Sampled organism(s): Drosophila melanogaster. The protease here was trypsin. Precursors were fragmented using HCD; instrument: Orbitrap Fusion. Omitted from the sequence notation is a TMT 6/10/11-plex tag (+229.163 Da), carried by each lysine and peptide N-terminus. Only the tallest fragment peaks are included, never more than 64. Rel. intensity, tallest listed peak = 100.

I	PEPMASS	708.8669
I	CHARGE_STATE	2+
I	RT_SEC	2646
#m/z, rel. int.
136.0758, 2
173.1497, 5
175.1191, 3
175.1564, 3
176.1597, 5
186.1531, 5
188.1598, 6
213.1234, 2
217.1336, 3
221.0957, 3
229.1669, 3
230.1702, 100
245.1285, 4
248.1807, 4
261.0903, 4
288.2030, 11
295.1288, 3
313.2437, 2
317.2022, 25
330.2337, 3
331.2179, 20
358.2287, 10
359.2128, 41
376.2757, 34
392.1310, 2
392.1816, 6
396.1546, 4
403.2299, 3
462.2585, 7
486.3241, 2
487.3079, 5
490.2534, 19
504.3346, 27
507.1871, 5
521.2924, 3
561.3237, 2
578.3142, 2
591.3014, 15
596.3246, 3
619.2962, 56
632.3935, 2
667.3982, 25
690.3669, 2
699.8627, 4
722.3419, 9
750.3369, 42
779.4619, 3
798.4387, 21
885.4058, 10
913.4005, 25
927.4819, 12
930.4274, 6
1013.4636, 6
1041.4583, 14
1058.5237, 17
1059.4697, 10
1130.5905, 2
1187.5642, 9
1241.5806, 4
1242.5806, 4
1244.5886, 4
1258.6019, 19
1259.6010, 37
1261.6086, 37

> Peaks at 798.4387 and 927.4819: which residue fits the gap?
Gap 129.0432: glutamate (E), residue mass 129.0426.

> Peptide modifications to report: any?
Modifications to report: none.

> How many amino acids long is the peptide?
7 residues.

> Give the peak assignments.
376.2757 [y1 +K] | 504.3346 [y2 +Q] | 667.3982 [y3 +Y] | 798.4387 [y4 +M] | 927.4819 [y5 +E] | 1058.5237 [y6 +M] | 359.2128 [b1 +E] | 490.2534 [b2 +M] | 619.2962 [b3 +E] | 750.3369 [b4 +M] | 913.4005 [b5 +Y] | 1041.4583 [b6 +Q] | 486.3241 [y2-H2O] | 487.3079 [y2-NH3] | 331.2179 [a1] | 462.2585 [a2] | 591.3014 [a3] | 722.3419 [a4] | 885.4058 [a5] | 1013.4636 [a6] | 699.8627 [parent-H2O^2] | 261.0903 [internal ME] | 392.1310 [internal MEM] | 136.0758 [Imm-Y] | 230.1702 [intact tag]

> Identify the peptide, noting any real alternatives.
1. EMEMYQK [0.99]

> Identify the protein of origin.
FI23918p1 (Dmel\CG6834, Q9VGJ7), residues 578 to 584 (not unique: other genes encoding it, 1).